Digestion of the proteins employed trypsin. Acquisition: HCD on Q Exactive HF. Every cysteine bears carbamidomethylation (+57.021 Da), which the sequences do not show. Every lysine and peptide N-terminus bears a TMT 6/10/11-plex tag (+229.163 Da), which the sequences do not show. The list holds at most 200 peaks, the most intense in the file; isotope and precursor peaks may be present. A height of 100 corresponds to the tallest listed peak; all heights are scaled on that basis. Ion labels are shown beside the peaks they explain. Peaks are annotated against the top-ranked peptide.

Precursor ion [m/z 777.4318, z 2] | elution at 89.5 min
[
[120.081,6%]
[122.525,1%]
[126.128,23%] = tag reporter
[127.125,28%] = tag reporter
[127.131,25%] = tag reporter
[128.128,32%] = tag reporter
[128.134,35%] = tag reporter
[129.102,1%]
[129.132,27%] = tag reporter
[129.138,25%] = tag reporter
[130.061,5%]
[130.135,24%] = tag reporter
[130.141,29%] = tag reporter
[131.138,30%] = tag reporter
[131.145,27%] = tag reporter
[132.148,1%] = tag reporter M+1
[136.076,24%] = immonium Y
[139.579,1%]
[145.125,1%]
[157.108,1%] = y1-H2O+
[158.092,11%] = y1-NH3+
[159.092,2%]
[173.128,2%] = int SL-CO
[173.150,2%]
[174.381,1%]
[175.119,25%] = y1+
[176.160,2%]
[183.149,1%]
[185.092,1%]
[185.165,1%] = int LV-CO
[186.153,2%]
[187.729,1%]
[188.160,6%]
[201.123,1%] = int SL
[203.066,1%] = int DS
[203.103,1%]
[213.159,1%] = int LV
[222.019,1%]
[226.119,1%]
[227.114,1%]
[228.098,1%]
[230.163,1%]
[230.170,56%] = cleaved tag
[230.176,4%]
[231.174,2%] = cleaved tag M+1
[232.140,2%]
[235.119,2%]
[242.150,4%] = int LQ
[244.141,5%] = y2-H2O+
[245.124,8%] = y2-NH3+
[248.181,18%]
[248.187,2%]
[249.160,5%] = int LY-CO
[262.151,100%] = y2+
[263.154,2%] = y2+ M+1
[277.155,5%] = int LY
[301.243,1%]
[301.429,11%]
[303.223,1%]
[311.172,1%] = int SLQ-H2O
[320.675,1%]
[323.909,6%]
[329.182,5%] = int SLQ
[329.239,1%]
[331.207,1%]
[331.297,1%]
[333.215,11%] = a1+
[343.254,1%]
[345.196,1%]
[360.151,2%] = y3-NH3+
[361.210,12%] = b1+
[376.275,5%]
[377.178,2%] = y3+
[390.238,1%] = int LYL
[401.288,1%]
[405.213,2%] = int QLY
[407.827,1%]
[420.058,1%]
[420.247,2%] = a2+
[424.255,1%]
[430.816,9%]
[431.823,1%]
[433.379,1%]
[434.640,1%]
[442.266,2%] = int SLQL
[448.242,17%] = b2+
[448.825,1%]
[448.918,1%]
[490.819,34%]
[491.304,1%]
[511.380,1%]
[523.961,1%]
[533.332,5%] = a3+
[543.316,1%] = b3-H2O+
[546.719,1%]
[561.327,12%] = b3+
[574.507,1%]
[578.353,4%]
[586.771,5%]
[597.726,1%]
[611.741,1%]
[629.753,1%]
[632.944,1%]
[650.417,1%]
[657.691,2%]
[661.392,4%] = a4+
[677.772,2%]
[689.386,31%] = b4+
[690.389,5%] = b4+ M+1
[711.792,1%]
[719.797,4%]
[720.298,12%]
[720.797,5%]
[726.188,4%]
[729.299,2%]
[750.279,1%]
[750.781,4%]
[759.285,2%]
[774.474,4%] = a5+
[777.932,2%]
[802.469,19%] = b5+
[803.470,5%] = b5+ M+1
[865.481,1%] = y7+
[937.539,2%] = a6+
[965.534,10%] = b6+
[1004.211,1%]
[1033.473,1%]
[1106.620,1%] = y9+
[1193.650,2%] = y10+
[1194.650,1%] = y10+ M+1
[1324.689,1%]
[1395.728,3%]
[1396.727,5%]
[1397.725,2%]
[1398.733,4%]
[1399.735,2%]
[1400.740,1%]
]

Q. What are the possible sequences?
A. {"MSLQLYLVDSR": "99%"}

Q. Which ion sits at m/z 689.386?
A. For m/z 689.386, the assignment is b4+: the first 4 residues (MSLQ), charge 1+.

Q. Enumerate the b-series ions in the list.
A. b1, b2, b3, b4, b5 and b6.

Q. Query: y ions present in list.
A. y1, y2, y3, y7, y9 and y10.

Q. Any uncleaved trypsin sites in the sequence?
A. The peptide contains none.